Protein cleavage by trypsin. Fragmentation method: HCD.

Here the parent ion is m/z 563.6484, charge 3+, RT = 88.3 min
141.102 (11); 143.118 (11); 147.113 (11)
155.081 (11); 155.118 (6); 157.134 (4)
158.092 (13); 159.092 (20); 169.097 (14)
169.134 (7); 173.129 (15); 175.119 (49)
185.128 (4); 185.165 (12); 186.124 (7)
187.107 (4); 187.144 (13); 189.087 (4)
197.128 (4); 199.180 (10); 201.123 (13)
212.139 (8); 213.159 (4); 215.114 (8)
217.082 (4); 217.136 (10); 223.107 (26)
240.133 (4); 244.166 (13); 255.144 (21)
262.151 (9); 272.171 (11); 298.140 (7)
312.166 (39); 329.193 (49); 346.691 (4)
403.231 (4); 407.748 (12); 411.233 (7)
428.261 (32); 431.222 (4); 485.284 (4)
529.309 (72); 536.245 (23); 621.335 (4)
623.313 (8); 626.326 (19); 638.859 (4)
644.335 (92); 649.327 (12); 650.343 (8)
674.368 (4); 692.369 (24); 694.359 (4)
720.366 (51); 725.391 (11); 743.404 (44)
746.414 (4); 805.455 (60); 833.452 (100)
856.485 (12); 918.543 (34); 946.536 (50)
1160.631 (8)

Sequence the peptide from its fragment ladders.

From precursor m/z 563.6484 and charge 3+, the neutral mass comes to 1687.923 Da.

y series read C-terminus first; origin at water plus a proton (19.018):
y1 175.119: +156.101 = R
y2 272.171: +97.052 = P
y3 329.193: +57.022 = G
y4 428.261: +99.068 = V
y5 529.309: +101.048 = T
y6 644.335: +115.026 = D
y7 743.404: +99.069 = V
y8 856.485: +113.081 = L/I
Step from the final y ion to the whole peptide (MH+): 832.45 = a gap that this step does not resolve

From the N-terminus, the b series, with one proton (1.007) as its origin:
b? 536.245: +535.238 = a gap that this step does not resolve
b? 649.327: +113.082 = L/I
b? 720.366: +71.039 = A
b? 833.452: +113.086 = L/I
b? 946.536: +113.084 = L/I
b? 1160.631: +214.095 = a gap, perhaps D + V

So far the sequence reads [gap 535.238]LALLVDTVGPR, with masses in place of the unread parts. Read L as L or I.

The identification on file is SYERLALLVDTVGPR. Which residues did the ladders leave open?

SYER accounts for the 535.238 gap (calc. 535.239).
Whole peptide: calculated 1687.926 Da, measured 1687.923.

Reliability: 99%
Peak assignments: internal GP = 155.081; internal LA-CO = 157.134; y1-NH3 = 158.092; internal TV-CO = 173.129; y1 = 175.119; internal LA = 185.128; internal LV-CO = 185.165; internal DT-CO = 189.087; internal TV = 201.123; internal LV = 213.159; internal DT = 217.082; a2 = 223.107; y2-NH3 = 255.144; y2 = 272.171; y3-NH3 = 312.166; y3 = 329.193; y4-NH3 = 411.233; y4 = 428.261; y5 = 529.309; b4 = 536.245; a5 = 621.335; y6-H2O = 626.326; y6 = 644.335; b5 = 649.327; a6 = 692.369; b6 = 720.366; y7-H2O = 725.391; y7 = 743.404; a7 = 805.455; b7 = 833.452; y8 = 856.485; a8 = 918.543; b8 = 946.536; b10 = 1160.631